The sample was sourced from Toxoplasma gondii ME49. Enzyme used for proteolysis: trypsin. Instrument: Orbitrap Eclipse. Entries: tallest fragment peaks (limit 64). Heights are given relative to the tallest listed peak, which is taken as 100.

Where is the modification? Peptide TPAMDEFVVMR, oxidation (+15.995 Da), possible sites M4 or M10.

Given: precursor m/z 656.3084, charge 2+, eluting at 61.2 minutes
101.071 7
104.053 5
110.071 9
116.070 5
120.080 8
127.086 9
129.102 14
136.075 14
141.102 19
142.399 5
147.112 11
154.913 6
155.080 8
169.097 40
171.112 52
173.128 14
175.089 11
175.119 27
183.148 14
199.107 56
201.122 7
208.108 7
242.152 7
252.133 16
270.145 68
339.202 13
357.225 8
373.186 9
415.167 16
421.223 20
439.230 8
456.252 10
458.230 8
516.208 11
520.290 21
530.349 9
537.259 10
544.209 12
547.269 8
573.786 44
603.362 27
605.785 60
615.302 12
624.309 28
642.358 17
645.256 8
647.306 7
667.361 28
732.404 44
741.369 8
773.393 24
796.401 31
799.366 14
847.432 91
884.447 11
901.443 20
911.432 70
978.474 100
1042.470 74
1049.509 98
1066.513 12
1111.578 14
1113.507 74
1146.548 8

The fragment evidence, y5 at 667.361, y6 at 796.401 and y7 at 911.432, agrees with M10 but not with M4. Assigned site M10: TPAMDEFVVM(+15.99)R.

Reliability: 99%
Labelled peaks:
ion	m/z
y8-CH4SO	978.474
y9-CH4SO	1049.509
y7-CH4SO	847.432
y8	1042.470
y9	1113.507
y7	911.432
b3	270.145
y10++	605.785
b2	199.107
a2	171.112
y10-CH4SO++	573.786
y6-CH4SO	732.404
int(PA)	169.097
y6	796.401
prec-CH4SO++	624.309
y5	667.361
y5-CH4SO	603.362
y1	175.119
y4	520.290
y3	421.223
int(PA-CO)	141.102
b3-H2O	252.133
int(PAMD)	415.167
int(PAMDE)	544.209
b5	516.208
Imm-F	120.080
y3-CH4SO	357.225
b6	645.256
prec-H2O++	647.306
a3	242.152
Imm-M	104.053